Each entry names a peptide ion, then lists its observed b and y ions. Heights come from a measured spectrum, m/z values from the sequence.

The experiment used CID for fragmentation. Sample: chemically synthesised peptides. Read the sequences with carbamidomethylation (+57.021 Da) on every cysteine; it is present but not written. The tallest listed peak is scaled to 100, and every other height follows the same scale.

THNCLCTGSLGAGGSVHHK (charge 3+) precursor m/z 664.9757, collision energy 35
239.114 10 b2
284.172 5 y2
313.639 1 b5++
332.680 2 y6++
353.157 4 b3
361.191 6 y7++
396.709 5 y8++
421.231 4 y3
425.220 4 y9++
444.179 3 b7++
481.762 5 y10++
513.187 2 b4
516.205 7 b9++
520.299 6 y4
525.278 2 y11++
572.747 12 b10++
601.258 14 b11++
604.313 14 y13++
607.331 8 y5
626.271 12 b5
636.777 7 b12++
684.328 5 y14++
693.798 3 b14++
721.374 30 y7
737.314 2 b15++
740.870 4 y15++
786.302 5 b6
786.848 3 b16++
792.411 13 y8
820.885 7 y16++
849.433 31 y9
855.378 29 b17++
877.907 100 y17++
887.350 4 b7
923.907 19 b18++
944.371 4 b8
962.517 3 y10
1031.403 5 b9
1049.549 2 y11
1144.487 3 b10
1201.509 2 b11
1207.618 2 y13
1272.546 2 b12

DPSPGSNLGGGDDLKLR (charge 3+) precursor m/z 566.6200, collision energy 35
213.087 4 b2
265.195 2 y4++
300.119 10 b3
437.243 2 y8++
465.754 6 y9++
522.296 4 y10++
529.382 3 y4
579.317 2 y11++
622.833 5 y12++
644.409 1 y5
651.344 10 y13++
699.870 100 y14++
705.828 2 b15++
743.386 24 y15++
930.500 1 y9

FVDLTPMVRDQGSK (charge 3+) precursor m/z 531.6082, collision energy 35
247.144 7 b2
362.171 2 b3
509.261 4 y9++
559.785 4 y10++
616.327 6 y11++
673.840 100 y12++
723.856 4 b13++

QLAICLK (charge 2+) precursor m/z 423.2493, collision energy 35
147.113 25 y1
242.150 25 b2
260.197 29 y2
302.678 38 y5++
313.187 7 b3
359.220 4 y6++
533.312 62 y4
604.349 100 y5
717.433 2 y6

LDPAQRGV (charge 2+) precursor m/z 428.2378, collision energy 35
229.118 8 b2
314.182 100 y6++
371.696 2 y7++
459.267 2 y4
530.305 1 y5
627.357 19 y6